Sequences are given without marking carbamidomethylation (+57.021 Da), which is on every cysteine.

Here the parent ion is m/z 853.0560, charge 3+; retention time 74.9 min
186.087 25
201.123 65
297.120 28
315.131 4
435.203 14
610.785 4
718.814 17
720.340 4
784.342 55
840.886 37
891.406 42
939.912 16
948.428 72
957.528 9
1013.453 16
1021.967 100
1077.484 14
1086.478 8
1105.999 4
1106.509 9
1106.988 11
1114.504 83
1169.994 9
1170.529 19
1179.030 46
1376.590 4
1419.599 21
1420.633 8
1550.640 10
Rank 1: SLEGQFNTLMSEEELEREMER, firm, 99%
Chemical formula: C105H169N29O41S2
Calculated mass: 2556.1472 Da
Precursor mass error: -0.4 ppm
Explained intensity: 91%
Cleavages seen: 11 of 20
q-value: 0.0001
Neutral mass: 2556.146 Da
Stretches of unproven order: S1-L2, G4-Q5, S11-E12, E13-E16, R17-E18, M19-R21
Annotated peaks:
int. GQ	186.09
b2	201.12
int. EGQ-H2O	297.12
int. EGQ	315.13
y3	435.20
y9^2+	610.79
y11^2+	718.81
y5	720.34
y12^2+	784.34
y13^2+	840.89
y14^2+	891.41
y15-NH3^2+	939.91
y15^2+	948.43
y16-NH3^2+	1013.45
y16^2+	1021.97
y17-NH3^2+	1077.48
y18-NH3^2+	1106.00
y18-NH3^2+ M+1	1106.51
y18^2+	1114.50
y19^2+	1179.03
y11-NH3	1419.60
y12-NH3	1550.64

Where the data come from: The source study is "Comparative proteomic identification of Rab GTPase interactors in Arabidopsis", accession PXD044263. The sample originates from Arabidopsis thaliana. Recorded for this sample: strain: Col-0; material: roots; treatment: naphthyl acetic acid; dose: 5 µM; time: 3 days after treatment (17 days growth); medium: 0.3x Murashige and Skoog, 1% sucrose, liquid; extract: anti-GFP co-immunoprecipitation of crosslinked microsomes. The protease used was trypsin. The instrument was Q Exactive.